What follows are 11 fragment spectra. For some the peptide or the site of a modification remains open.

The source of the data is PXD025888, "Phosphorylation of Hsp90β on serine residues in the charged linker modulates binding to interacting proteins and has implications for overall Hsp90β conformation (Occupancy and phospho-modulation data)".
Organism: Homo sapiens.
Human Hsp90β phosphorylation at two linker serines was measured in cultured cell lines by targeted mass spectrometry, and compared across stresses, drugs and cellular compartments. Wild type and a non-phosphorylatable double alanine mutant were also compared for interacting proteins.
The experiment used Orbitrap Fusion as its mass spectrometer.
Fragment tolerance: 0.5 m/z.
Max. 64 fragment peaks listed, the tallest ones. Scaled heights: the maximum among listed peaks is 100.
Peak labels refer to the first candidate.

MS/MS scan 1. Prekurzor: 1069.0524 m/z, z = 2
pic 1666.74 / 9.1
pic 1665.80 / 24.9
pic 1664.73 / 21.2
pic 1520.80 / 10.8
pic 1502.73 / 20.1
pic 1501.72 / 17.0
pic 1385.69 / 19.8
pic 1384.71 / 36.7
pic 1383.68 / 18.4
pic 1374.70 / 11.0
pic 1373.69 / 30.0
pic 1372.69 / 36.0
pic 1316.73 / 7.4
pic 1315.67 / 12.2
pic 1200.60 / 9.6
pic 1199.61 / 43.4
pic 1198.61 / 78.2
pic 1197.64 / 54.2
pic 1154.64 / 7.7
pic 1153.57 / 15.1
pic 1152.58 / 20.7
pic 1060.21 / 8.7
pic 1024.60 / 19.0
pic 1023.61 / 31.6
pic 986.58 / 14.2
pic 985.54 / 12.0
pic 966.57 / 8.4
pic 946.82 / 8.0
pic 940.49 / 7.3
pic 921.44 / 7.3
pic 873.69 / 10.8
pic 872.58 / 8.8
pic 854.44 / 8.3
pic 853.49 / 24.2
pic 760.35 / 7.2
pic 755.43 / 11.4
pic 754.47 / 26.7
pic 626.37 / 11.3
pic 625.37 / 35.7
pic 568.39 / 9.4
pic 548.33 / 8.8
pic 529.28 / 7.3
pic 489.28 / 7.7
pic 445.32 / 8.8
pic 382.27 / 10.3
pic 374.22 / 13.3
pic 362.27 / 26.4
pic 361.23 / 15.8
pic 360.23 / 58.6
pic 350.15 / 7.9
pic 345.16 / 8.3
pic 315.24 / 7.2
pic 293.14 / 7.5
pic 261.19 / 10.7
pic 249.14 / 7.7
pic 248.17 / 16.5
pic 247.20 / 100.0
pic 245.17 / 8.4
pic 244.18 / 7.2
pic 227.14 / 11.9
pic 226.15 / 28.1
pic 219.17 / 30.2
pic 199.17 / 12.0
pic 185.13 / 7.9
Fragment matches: 382.27 = y3 +NIK[Label:13C(6)15N(2)], 568.39 = y5 +GE, 625.37 = y6 +G, 754.47 = y7 +E, 853.49 = y8 +V, 966.57 = y9 +L, 1023.61 = y10 +G, 1152.58 = y11 +E, 1315.67 = y12 +Y, 1372.69 = y13 +G, 1501.72 = y14 +E, 1664.73 = y15 +Y, 247.20 = b2 +VF, 360.23 = b3 +L, 985.54 = b8, 1383.68 = b12, 219.17 = a2, 445.32 = a4, 1060.21 = precursor-H2O^2, 361.23 = b3 M+1, 626.37 = y6 M+1, 755.43 = y7 M+1, 854.44 = y8 M+1, 1024.60 = y10 M+1, 1316.73 = y12 M+1, 1373.69 = y13 M+1, 1665.80 = y15 M+1
Match: VFLIYEGYEGLVEGGENIK[Label:13C(6)15N(2)] (99%)
PTMs: a heavy SILAC label on K19; Theoretical neutral mass: 2136.0870 Da; Intensity explained: 51%; Cleavages seen: 14 of 18; Precursor neutral mass: 2136.090 Da

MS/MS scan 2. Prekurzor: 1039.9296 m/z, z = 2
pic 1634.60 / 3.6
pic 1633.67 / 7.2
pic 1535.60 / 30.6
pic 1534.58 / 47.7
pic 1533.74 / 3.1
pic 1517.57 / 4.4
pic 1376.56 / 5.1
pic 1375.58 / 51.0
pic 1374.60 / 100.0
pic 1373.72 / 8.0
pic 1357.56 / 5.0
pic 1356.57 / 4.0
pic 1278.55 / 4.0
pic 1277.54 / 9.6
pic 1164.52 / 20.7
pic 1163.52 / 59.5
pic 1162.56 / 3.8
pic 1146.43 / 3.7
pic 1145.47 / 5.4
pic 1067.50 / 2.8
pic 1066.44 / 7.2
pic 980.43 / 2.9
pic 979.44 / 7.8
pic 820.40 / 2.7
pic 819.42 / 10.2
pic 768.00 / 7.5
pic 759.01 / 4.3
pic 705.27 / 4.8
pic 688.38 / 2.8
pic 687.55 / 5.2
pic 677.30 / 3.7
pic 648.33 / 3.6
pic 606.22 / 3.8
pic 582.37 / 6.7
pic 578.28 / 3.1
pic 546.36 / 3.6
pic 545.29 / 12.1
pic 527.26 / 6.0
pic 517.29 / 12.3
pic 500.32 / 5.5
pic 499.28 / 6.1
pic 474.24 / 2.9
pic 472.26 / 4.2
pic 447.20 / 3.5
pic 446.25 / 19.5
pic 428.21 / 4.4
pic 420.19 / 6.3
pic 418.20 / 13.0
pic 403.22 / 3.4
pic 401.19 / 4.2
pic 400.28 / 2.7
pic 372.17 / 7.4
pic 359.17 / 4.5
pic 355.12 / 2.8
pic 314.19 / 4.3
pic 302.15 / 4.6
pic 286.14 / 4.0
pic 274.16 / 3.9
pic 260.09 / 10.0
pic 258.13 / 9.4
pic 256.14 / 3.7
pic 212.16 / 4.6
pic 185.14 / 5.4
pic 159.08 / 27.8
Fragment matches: 185.14 = y1 +R[Label:13C(6)15N(4)], 256.14 = y2 +A, 403.22 = y3 +F, 517.29 = y4 +N, 648.33 = y5 +M, 819.42 = y7 +GN, 979.44 = y8 +C[Carbamidomethyl], 1066.44 = y9 +S, 1163.52 = y10 +P, 582.37 = y10^2, 1277.54 = y11 +N, 1374.60 = y12 +P, 1534.58 = y13 +C[Carbamidomethyl], 768.00 = y13^2, 1633.67 = y14 +V, 260.09 = b3 +SGD, 446.25 = b4 +W, 545.29 = b5 +V, 705.27 = b6 +C[Carbamidomethyl], 499.28 = y4-H2O, 1145.47 = y10-H2O, 1356.57 = y12-H2O, 1357.56 = y12-NH3, 1517.57 = y13-NH3, 428.21 = b4-H2O, 527.26 = b5-H2O, 418.20 = a4, 677.30 = a6, 159.08 = immonium W, 447.20 = b4 M+1, 546.36 = b5 M+1, 820.40 = y7 M+1, 980.43 = y8 M+1, 1067.50 = y9 M+1, 1164.52 = y10 M+1, 1278.55 = y11 M+1, 1375.58 = y12 M+1, 1535.60 = y13 M+1, 1634.60 = y14 M+1
Match: SGDWVC[Carbamidomethyl]PNPSC[Carbamidomethyl]GNMNFAR[Label:13C(6)15N(4)] (99%)
PTMs: carbamidomethylation on C6, carbamidomethylation on C11 and a heavy SILAC label on R18; Theoretical neutral mass: 2077.8432 Da; Intensity explained: 83%; Cleavages seen: 14 of 17; Precursor neutral mass: 2077.845 Da

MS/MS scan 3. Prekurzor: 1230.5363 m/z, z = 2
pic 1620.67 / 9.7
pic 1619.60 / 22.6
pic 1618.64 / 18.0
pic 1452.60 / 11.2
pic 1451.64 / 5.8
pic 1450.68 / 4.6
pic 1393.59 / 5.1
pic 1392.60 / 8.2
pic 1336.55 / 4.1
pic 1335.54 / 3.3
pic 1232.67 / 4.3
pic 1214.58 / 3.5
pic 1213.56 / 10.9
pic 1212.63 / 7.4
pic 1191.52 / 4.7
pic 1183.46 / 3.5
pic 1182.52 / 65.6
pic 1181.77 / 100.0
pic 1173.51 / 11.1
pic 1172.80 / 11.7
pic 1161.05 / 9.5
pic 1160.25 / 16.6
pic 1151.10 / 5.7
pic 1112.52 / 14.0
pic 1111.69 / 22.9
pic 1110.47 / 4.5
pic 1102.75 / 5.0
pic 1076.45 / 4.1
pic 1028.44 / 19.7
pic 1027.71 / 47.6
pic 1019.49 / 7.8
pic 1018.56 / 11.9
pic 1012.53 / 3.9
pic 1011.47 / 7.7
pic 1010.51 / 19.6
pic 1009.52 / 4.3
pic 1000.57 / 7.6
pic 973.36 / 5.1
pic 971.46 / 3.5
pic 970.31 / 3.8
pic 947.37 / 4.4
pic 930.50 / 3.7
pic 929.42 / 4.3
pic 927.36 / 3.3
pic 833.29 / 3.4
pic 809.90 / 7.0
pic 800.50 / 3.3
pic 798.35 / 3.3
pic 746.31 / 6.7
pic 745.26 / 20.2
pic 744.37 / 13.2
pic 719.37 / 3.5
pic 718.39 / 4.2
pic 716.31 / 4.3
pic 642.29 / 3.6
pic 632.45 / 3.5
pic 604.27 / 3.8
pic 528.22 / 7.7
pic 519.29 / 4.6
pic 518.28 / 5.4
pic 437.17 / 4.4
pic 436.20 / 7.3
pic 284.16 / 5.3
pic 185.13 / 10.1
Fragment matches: -
Match: no peptide assigned
Precursor neutral mass: 2459.058 Da

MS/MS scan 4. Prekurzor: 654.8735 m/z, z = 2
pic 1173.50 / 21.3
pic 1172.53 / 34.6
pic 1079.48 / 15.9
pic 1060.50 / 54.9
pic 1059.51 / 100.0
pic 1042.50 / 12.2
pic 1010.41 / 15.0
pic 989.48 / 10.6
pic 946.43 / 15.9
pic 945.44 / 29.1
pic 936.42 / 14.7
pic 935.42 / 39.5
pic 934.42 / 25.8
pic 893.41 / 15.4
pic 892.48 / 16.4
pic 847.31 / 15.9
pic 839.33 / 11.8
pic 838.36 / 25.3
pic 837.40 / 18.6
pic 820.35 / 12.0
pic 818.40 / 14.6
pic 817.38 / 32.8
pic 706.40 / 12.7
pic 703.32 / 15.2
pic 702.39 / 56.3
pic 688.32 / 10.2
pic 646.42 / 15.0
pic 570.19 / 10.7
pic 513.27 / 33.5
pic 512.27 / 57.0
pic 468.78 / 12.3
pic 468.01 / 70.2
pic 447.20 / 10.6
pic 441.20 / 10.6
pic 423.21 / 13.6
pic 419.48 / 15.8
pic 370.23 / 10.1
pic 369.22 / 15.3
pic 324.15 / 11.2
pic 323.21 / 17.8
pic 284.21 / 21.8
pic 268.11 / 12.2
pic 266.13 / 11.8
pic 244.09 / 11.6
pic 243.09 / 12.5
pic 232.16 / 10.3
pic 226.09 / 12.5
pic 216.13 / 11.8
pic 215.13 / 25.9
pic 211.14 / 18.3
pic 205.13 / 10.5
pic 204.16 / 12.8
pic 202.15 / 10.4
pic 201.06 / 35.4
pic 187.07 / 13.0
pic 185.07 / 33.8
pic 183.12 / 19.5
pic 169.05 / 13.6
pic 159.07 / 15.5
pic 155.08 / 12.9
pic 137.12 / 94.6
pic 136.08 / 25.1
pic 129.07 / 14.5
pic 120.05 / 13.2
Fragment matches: 185.07 = y1 +R[Label:13C(6)15N(4)], 284.21 = y2 +V, 323.21 = y5^2 +TFL, 702.39 = y6 +G, 817.38 = y7 +D, 945.44 = y8 +Q, 1059.51 = y9 +N, 1172.53 = y10 +I, 266.13 = y2-H2O, 1042.50 = y9-NH3, 232.16 = b2-H2O, 120.05 = immonium F, 703.32 = y6 M+1, 818.40 = y7 M+1, 946.43 = y8 M+1, 1060.50 = y9 M+1, 1173.50 = y10 M+1
Match: K[Label:13C(6)15N(2)]INQDGTFLVR[Label:13C(6)15N(4)] (99%)
PTMs: a heavy SILAC label on K1 and a heavy SILAC label on R11; Theoretical neutral mass: 1307.7317 Da; Intensity explained: 35%; Cleavages seen: 8 of 10; Precursor neutral mass: 1307.732 Da

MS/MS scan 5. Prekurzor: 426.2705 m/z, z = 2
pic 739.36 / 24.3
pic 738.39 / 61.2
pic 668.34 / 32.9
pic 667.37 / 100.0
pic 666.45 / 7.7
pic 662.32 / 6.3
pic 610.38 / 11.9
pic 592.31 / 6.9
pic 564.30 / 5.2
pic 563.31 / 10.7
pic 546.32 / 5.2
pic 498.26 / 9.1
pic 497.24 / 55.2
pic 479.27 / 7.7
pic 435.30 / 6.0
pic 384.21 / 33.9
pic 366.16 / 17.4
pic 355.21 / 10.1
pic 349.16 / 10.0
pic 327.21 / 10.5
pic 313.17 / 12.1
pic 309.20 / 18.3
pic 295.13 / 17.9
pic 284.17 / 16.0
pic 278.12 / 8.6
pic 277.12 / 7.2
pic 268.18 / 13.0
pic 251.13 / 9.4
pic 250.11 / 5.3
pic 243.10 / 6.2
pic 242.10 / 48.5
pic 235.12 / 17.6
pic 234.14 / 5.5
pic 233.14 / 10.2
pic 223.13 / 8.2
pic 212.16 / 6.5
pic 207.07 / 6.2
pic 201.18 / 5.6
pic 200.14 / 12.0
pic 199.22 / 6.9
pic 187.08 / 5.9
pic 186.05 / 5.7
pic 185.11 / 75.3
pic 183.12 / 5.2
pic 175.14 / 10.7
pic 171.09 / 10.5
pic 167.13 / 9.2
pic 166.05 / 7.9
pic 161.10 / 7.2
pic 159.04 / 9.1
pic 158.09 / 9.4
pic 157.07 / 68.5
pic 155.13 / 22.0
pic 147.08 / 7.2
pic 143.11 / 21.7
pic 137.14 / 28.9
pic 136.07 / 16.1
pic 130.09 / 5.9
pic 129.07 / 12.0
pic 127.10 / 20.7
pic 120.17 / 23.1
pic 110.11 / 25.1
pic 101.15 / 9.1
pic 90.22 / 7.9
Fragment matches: 313.17 = y2 +QR[Label:13C(6)15N(4)], 384.21 = y3 +A, 497.24 = y4 +L, 610.38 = y5 +L, 667.37 = y6 +G, 738.39 = y7 +A, 242.10 = b3 +LAG, 355.21 = b4 +L, 295.13 = y2-H2O, 366.16 = y3-H2O, 479.27 = y4-H2O, 592.31 = y5-H2O, 157.07 = a2, 327.21 = a4, 167.13 = b2-H2O or y1-H2O, 185.11 = y1 or b2, 498.26 = y4 M+1, 668.34 = y6 M+1, 739.36 = y7 M+1
Match: LAGLLAQR[Label:13C(6)15N(4)] (99%)
PTMs: a heavy SILAC label on R8; Theoretical neutral mass: 850.5264 Da; Intensity explained: 56%; Cleavages seen: 6 of 7; Precursor neutral mass: 850.526 Da

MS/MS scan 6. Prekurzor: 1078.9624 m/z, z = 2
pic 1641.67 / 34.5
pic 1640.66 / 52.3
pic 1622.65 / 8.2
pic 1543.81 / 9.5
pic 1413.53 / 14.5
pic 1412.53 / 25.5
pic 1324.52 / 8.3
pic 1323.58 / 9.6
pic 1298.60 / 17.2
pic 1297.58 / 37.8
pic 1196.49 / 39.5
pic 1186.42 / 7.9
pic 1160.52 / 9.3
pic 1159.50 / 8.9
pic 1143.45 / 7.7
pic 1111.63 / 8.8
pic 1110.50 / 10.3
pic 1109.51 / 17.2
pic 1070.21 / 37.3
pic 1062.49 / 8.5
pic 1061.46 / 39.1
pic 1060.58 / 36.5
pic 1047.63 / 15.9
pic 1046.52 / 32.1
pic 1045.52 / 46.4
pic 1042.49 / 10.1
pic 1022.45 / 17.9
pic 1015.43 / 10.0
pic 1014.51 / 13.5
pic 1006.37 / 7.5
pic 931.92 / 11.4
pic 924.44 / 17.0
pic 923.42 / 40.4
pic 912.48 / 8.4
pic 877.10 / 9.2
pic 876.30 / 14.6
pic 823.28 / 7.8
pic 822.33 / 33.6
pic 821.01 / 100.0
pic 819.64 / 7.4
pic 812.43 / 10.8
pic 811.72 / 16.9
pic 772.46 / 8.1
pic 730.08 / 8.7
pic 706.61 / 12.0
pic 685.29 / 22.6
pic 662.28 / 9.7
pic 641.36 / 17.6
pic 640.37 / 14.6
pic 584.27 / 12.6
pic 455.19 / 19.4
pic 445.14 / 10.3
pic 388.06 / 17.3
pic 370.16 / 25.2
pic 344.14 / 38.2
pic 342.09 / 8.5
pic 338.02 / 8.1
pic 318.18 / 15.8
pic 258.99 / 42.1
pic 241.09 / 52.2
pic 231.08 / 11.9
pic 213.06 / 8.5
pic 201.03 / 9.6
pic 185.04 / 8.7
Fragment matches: 318.18 = y2 +YK[Label:13C(6)15N(2)], 455.19 = y3 +H, 584.27 = y4 +E, 685.29 = y5 +T, 822.33 = y6 +H, 923.42 = y7 +T, 1022.45 = y8 +V, 1109.51 = y9 +S, 1196.49 = y10 +S, 1297.58 = y11 +T, 1412.53 = y12 +D, 772.46 = y13^2 +M, 1640.66 = y14 +P, 821.01 = y14^2, 1014.51 = y17^2 +EEE, 258.99 = b2 +EE, 388.06 = b3 +E, 640.37 = y11-H2O^2, 1622.65 = y14-H2O, 876.30 = y15-H2O^2, 1006.37 = y17-NH3^2, 241.09 = b2-H2O, 370.16 = b3-H2O, 231.08 = a2, 1070.21 = precursor-H2O^2, 823.28 = y6 M+1, 924.44 = y7 M+1, 1110.50 = y9 M+1, 1298.60 = y11 M+1, 1413.53 = y12 M+1, 1641.67 = y14 M+1
Match: EEEEPMDTSSVTHTEHYK[Label:13C(6)15N(2)] (99%)
PTMs: a heavy SILAC label on K18; Theoretical neutral mass: 2155.9095 Da; Intensity explained: 63%; Cleavages seen: 16 of 17; Precursor neutral mass: 2155.910 Da

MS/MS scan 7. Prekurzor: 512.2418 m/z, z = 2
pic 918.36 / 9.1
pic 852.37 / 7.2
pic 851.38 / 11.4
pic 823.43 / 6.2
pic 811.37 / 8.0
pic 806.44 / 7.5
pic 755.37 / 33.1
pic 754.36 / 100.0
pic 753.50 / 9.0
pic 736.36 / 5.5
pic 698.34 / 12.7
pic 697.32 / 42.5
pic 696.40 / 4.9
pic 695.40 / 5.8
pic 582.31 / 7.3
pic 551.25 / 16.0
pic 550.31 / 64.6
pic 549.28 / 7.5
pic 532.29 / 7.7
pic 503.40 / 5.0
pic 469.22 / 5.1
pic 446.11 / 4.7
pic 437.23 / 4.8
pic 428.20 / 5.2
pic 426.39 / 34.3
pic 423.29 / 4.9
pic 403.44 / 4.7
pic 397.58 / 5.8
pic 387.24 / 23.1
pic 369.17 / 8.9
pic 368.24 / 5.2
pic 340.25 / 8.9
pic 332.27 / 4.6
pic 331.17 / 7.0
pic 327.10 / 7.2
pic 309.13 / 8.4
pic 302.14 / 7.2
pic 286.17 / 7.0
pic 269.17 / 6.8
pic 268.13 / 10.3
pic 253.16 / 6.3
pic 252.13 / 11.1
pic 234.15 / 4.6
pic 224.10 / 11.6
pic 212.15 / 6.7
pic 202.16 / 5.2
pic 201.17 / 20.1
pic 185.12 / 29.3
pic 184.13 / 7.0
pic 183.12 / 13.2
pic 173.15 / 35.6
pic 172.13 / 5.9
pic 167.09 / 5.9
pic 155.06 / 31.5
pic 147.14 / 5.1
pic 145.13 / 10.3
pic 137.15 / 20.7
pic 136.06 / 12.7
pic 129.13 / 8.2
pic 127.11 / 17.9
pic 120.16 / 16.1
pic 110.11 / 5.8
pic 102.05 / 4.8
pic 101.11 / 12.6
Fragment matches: 185.12 = y1 +R[Label:13C(6)15N(4)], 286.17 = y2 +T, 387.24 = y3 +T, 550.31 = y4 +Y, 697.32 = y5 +F, 754.36 = y6 +G, 851.38 = y7 +P, 426.39 = y7^2, 173.15 = b2 +DG, 327.10 = b4 +PG, 167.09 = y1-H2O, 268.13 = y2-H2O, 369.17 = y3-H2O, 532.29 = y4-H2O, 340.25 = y5-H2O^2, 736.36 = y6-H2O, 155.06 = b2-H2O, 252.13 = b3-H2O, 309.13 = b4-H2O, 145.13 = a2, 811.37 = a8, 503.40 = precursor-H2O^2, 120.16 = immonium F, 136.06 = immonium Y, 551.25 = y4 M+1, 698.34 = y5 M+1, 755.37 = y6 M+1, 852.37 = y7 M+1
Match: DGPGFYTTR[Label:13C(6)15N(4)] (99%)
PTMs: a heavy SILAC label on R9; Theoretical neutral mass: 1022.4697 Da; Intensity explained: 67%; Cleavages seen: 7 of 8; Precursor neutral mass: 1022.469 Da

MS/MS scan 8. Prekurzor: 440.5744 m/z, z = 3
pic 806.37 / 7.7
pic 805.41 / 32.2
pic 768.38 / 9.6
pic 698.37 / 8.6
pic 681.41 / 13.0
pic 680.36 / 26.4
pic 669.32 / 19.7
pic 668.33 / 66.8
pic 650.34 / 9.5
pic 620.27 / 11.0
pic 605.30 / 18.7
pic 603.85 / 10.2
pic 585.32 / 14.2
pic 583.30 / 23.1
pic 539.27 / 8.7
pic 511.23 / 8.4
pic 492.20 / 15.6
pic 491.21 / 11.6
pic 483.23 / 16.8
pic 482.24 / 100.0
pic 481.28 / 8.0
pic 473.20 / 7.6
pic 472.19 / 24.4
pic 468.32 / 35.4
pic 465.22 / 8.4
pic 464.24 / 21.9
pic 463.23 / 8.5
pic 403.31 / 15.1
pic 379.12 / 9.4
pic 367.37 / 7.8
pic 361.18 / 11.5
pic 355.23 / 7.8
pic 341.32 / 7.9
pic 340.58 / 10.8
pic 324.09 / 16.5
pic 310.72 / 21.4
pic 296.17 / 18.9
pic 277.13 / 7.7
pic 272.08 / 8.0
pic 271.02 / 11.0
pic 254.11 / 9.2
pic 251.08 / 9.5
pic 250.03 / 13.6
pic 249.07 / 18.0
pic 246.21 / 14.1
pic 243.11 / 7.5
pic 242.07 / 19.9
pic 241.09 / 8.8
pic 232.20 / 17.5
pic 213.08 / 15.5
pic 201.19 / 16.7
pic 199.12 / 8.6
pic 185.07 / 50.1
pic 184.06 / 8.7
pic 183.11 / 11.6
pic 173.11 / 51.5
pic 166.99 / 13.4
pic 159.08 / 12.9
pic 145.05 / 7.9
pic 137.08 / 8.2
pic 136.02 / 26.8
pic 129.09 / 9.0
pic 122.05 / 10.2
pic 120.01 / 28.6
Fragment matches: 185.07 = y1 +R[Label:13C(6)15N(4)], 482.24 = y4 +PLS, 668.33 = y5 +W, 805.41 = y6 +H, 403.31 = y6^2, 603.85 = y11^2, 468.32 = b9^2, 254.11 = y2-H2O, 464.24 = y4-H2O, 650.34 = y5-H2O, 183.11 = b2-H2O, 173.11 = a2, 159.08 = immonium W, 483.23 = y4 M+1, 669.32 = y5 M+1, 806.37 = y6 M+1
Match: LSGSGLHWPLSR[Label:13C(6)15N(4)] (99%)
PTMs: a heavy SILAC label on R12; Theoretical neutral mass: 1318.7021 Da; Intensity explained: 43%; Cleavages seen: 6 of 11; Precursor neutral mass: 1318.701 Da

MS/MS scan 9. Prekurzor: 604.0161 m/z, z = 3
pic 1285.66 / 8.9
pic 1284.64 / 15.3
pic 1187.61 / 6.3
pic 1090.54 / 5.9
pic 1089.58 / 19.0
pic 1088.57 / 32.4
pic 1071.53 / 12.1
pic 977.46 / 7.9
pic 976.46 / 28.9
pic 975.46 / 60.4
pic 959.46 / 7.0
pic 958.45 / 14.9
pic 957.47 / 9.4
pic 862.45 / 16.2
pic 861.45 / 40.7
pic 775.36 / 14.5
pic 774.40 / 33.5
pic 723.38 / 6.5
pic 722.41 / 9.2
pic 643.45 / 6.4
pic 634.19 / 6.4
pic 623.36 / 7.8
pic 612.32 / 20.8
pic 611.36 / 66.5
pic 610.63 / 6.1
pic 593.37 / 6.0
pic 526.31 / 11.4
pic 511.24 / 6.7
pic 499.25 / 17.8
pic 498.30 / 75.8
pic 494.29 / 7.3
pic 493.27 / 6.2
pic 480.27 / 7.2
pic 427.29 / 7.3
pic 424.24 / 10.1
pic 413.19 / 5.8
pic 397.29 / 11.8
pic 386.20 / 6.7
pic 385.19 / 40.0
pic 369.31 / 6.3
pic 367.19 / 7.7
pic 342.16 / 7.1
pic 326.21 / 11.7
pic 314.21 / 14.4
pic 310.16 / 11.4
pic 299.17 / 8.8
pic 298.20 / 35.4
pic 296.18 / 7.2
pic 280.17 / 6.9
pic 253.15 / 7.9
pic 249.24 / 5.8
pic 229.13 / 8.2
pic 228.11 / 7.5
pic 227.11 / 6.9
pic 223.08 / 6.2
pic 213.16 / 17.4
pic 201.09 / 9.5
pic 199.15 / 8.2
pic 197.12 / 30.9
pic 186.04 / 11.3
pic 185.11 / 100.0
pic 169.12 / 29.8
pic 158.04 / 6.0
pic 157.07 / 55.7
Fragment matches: 314.21 = y2 +ER[Label:13C(6)15N(4)], 385.19 = y3 +A, 498.30 = y4 +L, 611.36 = y5 +L, 774.40 = y6 +Y, 861.45 = y7 +S, 975.46 = y8 +N, 1088.57 = y9 +I, 1187.61 = y10 +V, 1284.64 = y11 +P, 298.20 = b3 +ALL, 397.29 = b4 +V, 199.15 = b4^2, 526.31 = b5 +E, 623.36 = b6 +P, 722.41 = b7 +V, 296.18 = y2-H2O, 367.19 = y3-H2O, 480.27 = y4-H2O, 593.37 = y5-H2O, 957.47 = y8-H2O, 958.45 = y8-NH3, 1071.53 = y9-NH3, 280.17 = b3-H2O, 157.07 = a2, 369.31 = a4, 185.11 = y1 or b2, 386.20 = y3 M+1, 499.25 = y4 M+1, 612.32 = y5 M+1, 775.36 = y6 M+1, 862.45 = y7 M+1, 959.46 = y8-NH3 M+1, 976.46 = y8 M+1, 1089.58 = y9 M+1, 1285.66 = y11 M+1
Match: ALLVEPVINSYLLAER[Label:13C(6)15N(4)] (99%)
PTMs: a heavy SILAC label on R16; Theoretical neutral mass: 1809.0276 Da; Intensity explained: 76%; Cleavages seen: 12 of 15; Precursor neutral mass: 1809.026 Da

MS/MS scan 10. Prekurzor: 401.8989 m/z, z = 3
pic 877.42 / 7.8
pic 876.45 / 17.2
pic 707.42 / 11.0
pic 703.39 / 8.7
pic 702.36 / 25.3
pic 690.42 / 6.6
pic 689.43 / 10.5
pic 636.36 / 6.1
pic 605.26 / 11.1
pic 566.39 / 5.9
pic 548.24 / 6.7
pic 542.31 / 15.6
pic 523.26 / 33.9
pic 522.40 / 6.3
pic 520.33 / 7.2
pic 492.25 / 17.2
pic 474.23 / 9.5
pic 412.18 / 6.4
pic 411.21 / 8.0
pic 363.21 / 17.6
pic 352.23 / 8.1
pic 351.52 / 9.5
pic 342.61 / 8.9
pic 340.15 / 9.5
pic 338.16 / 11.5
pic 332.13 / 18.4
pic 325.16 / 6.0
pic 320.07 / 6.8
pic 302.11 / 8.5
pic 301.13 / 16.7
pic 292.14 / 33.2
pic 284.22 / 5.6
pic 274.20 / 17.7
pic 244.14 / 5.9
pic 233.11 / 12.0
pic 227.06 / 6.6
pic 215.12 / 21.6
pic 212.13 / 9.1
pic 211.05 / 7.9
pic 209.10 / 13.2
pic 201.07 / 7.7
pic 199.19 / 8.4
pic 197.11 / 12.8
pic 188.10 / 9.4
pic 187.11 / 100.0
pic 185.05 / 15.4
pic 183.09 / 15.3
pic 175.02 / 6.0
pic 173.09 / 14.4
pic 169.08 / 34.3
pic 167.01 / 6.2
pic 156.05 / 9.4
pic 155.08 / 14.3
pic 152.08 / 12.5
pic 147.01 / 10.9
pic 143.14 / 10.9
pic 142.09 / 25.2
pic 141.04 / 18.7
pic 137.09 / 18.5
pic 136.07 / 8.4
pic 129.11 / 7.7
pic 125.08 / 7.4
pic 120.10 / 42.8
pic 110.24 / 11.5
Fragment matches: 155.08 = y1 +K[Label:13C(6)15N(2)], 292.14 = y2 +H, 363.21 = y3 +A, 492.25 = y4 +E, 605.26 = y5 +L, 702.36 = y6 +P, 876.45 = y8 +SS, 215.12 = b2 +LT, 137.09 = y1-H2O, 274.20 = y2-H2O, 474.23 = y4-H2O, 197.11 = b2-H2O, 187.11 = a2, 703.39 = y6 M+1, 877.42 = y8 M+1
Match: LTISSPLEAHK[Label:13C(6)15N(2)] (99%)
PTMs: a heavy SILAC label on K11; Theoretical neutral mass: 1202.6750 Da; Intensity explained: 37%; Cleavages seen: 8 of 10; Precursor neutral mass: 1202.675 Da

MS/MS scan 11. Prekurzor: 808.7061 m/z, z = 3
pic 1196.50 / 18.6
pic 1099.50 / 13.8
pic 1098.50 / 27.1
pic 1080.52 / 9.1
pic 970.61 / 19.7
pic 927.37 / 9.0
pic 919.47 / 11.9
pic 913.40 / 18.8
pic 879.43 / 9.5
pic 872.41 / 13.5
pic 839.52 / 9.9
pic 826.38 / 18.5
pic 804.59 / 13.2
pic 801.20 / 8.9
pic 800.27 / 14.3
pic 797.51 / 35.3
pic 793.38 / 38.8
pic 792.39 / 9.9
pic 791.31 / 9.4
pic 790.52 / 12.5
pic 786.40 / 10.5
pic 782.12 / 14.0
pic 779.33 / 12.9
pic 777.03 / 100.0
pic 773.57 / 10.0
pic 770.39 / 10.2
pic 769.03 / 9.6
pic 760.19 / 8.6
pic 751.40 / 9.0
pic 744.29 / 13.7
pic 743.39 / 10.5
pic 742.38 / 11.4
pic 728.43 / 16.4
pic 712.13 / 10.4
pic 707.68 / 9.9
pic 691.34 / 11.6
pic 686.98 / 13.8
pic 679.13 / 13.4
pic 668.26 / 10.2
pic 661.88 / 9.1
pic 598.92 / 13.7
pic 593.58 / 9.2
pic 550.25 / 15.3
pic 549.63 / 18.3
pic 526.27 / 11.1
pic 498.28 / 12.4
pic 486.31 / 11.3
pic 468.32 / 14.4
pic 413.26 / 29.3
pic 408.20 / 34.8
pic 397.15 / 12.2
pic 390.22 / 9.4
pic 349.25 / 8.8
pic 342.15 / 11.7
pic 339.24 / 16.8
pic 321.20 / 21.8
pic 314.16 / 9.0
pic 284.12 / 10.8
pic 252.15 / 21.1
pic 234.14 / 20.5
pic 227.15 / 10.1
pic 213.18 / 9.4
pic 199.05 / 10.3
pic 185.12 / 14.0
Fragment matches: 339.24 = y3 +PSK[Label:13C(6)15N(2)], 826.38 = y7, 1099.50 = y10 +EGS, 1196.50 = y11 +P, 598.92 = y11^2, 252.15 = b2 +DK[Label:13C(6)15N(2)], 668.26 = b6, 321.20 = y3-H2O, 408.20 = y4-H3PO4, 872.41 = y9-H3PO4, 779.33 = y16-H3PO4^2, 234.14 = b2-H2O, 751.40 = b7-H2O, 550.25 = y10^2 or y11-H3PO4^2, 913.40 = y8 or b9
Match: DK[Label:13C(6)15N(2)]TESVTSGPMSPEGSPSK[Label:13C(6)15N(2)]S[Phospho]PSK[Label:13C(6)15N(2)] (90%); alternatively DK[Label:13C(6)15N(2)]TESVTSGPMSPEGSPS[Phospho]K[Label:13C(6)15N(2)]SPSK[Label:13C(6)15N(2)] (5%)
PTMs: a heavy SILAC label on K2, a heavy SILAC label on K19, phosphorylation on S20 and a heavy SILAC label on K23; Theoretical neutral mass: 2423.0989 Da; Intensity explained: 26%; Cleavages seen: 6 of 22; Precursor neutral mass: 2423.096 Da